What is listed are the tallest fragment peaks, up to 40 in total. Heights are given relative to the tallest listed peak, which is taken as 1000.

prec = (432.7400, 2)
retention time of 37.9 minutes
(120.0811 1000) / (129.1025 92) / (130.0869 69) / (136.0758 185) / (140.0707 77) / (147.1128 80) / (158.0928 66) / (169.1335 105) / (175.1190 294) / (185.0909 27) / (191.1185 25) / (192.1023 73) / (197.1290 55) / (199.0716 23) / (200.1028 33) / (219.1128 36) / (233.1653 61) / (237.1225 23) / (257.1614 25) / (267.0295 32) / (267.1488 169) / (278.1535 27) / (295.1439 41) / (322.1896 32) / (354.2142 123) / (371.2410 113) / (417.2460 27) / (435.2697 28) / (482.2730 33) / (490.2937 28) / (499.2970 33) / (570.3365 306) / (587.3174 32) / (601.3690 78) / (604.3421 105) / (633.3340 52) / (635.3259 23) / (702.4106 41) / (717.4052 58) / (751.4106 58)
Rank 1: FFAQPVR - 99%
Molecular formula: C42H61N11O9; Matched intensity: 66%; Protein match: Malate dehydrogenase (mdh, B4F2A1); Position in protein: 263-269; Species: Proteus mirabilis; Order taken from the database: P5-V6
Annotation:
(120.0811 1000) = imm(F) / (129.1025 92) = n/a / (130.0869 69) = n/a / (136.0758 185) = n/a / (140.0707 77) = n/a / (147.1128 80) = n/a / (158.0928 66) = y1-17 / (169.1335 105) = internal PV-28 / (175.1190 294) = y1 / (185.0909 27) = n/a / (191.1185 25) = internal FA-28 / (192.1023 73) = n/a / (197.1290 55) = internal PV / (199.0716 23) = n/a / (200.1028 33) = internal AQ / (219.1128 36) = internal FA / (233.1653 61) = n/a / (237.1225 23) = n/a / (257.1614 25) = y2-17 / (267.0295 32) = n/a / (267.1488 169) = a2 / (278.1535 27) = n/a / (295.1439 41) = b2 / (322.1896 32) = n/a / (354.2142 123) = y3-17 / (371.2410 113) = y3 / (417.2460 27) = n/a / (435.2697 28) = n/a / (482.2730 33) = y4-17 / (490.2937 28) = n/a / (499.2970 33) = y4 / (570.3365 306) = y5 / (587.3174 32) = n/a / (601.3690 78) = n/a / (604.3421 105) = n/a / (633.3340 52) = n/a / (635.3259 23) = n/a / (702.4106 41) = n/a / (717.4052 58) = y6 / (751.4106 58) = n/a

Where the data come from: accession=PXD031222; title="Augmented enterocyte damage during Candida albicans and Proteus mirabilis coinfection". The study covers Candida albicans and Proteus mirabilis HI4320. Recorded for this sample: strain: HI4320; medium: KBM cell culture medium; treatment: none (unconditioned medium); time: 5 h. Protein digestion was performed with trypsin. Measurements were performed with Q Exactive HF as the instrument.